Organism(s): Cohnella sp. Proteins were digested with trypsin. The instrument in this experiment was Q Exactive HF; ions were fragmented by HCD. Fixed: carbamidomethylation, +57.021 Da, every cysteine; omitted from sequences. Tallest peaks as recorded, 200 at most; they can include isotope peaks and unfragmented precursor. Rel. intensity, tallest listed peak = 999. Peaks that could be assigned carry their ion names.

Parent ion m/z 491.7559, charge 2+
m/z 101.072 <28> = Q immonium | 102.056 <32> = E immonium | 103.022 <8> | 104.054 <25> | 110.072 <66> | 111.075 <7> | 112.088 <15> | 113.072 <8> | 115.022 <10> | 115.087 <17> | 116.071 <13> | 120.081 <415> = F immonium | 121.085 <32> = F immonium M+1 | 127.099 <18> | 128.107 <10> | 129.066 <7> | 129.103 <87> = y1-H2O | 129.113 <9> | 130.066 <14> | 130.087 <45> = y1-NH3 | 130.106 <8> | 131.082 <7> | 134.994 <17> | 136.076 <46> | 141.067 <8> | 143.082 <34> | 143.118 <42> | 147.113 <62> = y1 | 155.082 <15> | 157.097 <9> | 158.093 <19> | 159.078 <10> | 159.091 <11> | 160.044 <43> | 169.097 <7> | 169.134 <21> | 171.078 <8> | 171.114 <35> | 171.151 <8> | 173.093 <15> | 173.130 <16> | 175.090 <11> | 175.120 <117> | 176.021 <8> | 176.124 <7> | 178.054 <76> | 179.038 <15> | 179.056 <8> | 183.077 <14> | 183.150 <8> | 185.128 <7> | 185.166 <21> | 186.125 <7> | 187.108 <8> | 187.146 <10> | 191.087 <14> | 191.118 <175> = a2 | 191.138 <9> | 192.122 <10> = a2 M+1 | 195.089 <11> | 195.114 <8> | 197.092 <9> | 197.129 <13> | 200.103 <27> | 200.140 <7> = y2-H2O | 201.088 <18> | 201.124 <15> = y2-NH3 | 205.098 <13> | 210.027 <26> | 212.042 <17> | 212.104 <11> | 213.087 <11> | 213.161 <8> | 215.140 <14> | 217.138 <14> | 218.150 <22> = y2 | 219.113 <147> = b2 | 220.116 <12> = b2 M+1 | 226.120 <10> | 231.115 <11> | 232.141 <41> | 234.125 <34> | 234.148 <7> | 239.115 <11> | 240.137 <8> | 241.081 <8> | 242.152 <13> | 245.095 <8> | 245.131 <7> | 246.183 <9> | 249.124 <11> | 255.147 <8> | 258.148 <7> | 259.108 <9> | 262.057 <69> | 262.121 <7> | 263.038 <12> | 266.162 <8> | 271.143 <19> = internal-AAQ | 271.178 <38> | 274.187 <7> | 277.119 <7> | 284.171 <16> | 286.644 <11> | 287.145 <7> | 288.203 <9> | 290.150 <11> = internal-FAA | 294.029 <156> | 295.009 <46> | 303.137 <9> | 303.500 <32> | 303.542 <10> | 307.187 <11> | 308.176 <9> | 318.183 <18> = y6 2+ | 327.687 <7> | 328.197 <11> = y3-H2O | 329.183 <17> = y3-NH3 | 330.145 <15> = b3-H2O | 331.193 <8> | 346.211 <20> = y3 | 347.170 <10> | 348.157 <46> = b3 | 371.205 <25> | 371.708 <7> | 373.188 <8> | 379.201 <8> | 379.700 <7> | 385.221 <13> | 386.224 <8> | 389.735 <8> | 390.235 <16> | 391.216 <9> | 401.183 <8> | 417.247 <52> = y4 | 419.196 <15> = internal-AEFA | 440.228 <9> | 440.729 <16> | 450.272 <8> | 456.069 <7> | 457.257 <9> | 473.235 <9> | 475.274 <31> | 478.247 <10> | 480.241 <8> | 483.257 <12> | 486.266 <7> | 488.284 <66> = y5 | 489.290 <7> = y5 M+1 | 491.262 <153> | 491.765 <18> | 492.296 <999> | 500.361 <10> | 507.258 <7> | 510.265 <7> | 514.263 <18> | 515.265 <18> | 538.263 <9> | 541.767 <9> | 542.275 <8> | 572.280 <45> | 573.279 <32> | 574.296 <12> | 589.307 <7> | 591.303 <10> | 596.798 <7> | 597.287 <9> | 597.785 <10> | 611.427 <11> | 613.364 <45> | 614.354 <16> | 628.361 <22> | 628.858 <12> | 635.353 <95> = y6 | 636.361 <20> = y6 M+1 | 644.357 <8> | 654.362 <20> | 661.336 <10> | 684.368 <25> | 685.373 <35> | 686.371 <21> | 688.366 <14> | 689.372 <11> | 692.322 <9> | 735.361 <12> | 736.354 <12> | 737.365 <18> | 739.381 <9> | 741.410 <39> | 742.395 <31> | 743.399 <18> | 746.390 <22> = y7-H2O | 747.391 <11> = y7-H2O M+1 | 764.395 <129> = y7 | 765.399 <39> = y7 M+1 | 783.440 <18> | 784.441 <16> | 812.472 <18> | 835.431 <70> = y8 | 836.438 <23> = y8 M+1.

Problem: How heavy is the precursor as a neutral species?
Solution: Result 981.497 Da; calc: (m/z − 1.00728) × 2.

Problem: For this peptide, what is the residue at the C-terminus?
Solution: Lysine (K).

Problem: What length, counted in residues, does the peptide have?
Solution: A total of 9 residues.

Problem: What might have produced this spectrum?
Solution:
#1 FAEFAAQAK (prob. 0.99)
Another precursor seems to contribute: MDKTIVVAVETHK, 3+, precursor 490.94. Ions: y2 at 284.171, y3 at 385.221, y4 at 514.263, b5 at 589.307, y6 at 684.368, y7 at 783.440